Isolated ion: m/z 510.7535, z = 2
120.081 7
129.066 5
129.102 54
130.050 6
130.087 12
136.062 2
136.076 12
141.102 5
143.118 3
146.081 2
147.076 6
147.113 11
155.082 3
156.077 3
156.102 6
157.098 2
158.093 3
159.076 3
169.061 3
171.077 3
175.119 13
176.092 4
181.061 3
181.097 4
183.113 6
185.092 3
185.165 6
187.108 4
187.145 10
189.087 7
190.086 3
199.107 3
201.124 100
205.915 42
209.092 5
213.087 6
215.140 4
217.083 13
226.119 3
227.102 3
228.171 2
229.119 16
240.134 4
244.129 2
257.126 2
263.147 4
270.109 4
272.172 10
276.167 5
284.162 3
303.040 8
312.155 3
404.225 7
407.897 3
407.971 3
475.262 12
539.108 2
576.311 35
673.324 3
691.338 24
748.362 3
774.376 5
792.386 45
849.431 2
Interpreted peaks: 175.119 (y1), 276.167 (y2), 404.225 (y3), 475.262 (y4), 576.311 (y5), 691.338 (y6), 792.386 (y7), 229.119 (b2), 158.093 (y1-NH3), 673.324 (y6-H2O), 774.376 (y7-H2O), 312.155 (b3-H2O), 201.124 (a2), 187.145 (int. LT-CO), 189.087 (int. TD-CO), 215.140 (int. LT), 217.083 (int. TD)
Rank 1: DLTDTAQTR
Match confidence: near certain, 99%
Elemental formula: C40H69N13O18
Bond coverage: 7 of 8
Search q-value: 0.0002
Protein match: GDP-L-fucose synthase (GFUS, Q13630)
Position in protein: 47-55
Taxon: Homo sapiens
Specificity: one end was not made by the enzyme
Residues the ladder does not order: D1-L2

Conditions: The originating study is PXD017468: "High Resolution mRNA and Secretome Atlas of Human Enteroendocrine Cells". Source organism: Homo sapiens. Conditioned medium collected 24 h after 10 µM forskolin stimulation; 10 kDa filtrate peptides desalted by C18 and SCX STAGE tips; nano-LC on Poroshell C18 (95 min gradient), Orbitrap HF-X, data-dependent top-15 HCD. Experimental condition: material: organoid conditioned medium; treatment: forskolin; dose: 10 µM; time: 24 h secretion after 5 days differentiation; extract: 10 kDa filtrate, endogenous peptides. Proteolytic enzyme: trypsin. Dissociation method: HCD.